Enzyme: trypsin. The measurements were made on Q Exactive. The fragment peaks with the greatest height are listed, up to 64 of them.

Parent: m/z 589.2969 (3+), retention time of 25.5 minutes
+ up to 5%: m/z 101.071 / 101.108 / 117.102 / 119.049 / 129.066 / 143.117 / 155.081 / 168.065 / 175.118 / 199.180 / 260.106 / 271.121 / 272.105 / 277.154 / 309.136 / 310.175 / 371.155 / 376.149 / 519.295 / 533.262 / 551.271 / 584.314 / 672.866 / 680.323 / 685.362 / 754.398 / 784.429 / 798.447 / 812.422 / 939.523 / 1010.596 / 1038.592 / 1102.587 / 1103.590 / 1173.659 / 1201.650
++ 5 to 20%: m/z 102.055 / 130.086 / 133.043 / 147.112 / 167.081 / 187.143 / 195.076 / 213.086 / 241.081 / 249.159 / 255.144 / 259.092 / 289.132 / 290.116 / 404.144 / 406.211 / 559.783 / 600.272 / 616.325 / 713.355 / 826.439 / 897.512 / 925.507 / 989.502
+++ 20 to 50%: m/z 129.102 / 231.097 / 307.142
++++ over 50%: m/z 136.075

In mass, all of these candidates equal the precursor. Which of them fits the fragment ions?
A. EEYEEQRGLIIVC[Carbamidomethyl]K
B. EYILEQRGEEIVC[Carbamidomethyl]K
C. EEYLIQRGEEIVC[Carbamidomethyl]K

The peptide is EEYLIQRGEEIVC[Carbamidomethyl]K (C).

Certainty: almost certain
Fragment ions:
147.112 → y1 +K
307.142 → y2 +C[Carbamidomethyl]
406.211 → y3 +V
519.295 → y4 +I
616.325 → y10++
672.866 → y11++ +L
754.398 → y12++ +Y
259.092 → b2 +EE
989.502 → b8
129.102 → y1-H2O
130.086 → y1-NH3
289.132 → y2-H2O
290.116 → y2-NH3
241.081 → b2-H2O
404.144 → b3-H2O
102.055 → a1
231.097 → a2
249.159 → YL-CO internal
260.106 → VC[Carbamidomethyl] internal
277.154 → YL internal
101.071 → imm. Q
101.108 → imm. K
133.043 → imm. C(cam)
136.075 → imm. Y